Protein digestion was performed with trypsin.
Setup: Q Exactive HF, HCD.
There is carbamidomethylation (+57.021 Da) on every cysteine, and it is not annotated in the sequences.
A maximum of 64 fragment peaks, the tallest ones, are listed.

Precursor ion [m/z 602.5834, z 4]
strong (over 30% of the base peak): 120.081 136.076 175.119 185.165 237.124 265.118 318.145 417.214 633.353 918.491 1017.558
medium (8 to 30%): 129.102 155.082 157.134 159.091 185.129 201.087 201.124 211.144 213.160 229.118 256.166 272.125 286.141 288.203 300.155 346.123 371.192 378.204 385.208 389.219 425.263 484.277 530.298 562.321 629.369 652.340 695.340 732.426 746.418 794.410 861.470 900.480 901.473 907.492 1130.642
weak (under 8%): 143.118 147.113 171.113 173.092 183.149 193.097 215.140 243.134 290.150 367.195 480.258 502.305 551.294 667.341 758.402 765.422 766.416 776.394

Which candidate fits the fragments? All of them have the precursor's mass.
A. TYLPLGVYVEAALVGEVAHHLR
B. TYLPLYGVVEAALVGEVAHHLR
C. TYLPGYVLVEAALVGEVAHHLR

C, sequence TYLPGYVLVEAALVGEVAHHLR. For the b and y ions, the match counts are 13 for A, 13 for B and 15 for C.

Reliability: high, 99%
Fragment ions: 175.12 y1+, 288.20 y2+, 425.26 y3+, 562.32 y4+, 633.35 y5+, 732.43 y6+, 861.47 y7+, 918.49 y8+, 1017.56 y9+, 1130.64 y10+, 265.12 b2+, 378.20 b3+, 695.34 b6+, 794.41 b7+, 907.49 b8+, 900.48 y8-H2O+, 776.39 b7-H2O+, 237.12 a2+, 667.34 a6+, 766.42 a7+, 143.12 int(VA-CO), 155.08 int(PG), 157.13 int(AL-CO), 171.11 int(VA), 173.09 int(EA-CO), 183.15 int(LP-CO), 185.13 int(AL), 185.17 int(VL-CO), 201.09 int(EA), 201.12 int(VE-CO), 211.14 int(LP), 213.16 int(VL), 229.12 int(VE), 256.17 int(AAL), 272.13 int(EAA), 286.14 int(VGE), 300.16 int(VEA), 318.15 int(PGY), 371.19 int(VEAA), 385.21 int(EAAL), 417.21 int(PGYV), 530.30 int(PGYVL), 629.37 int(PGYVLV), 136.08 Y immonium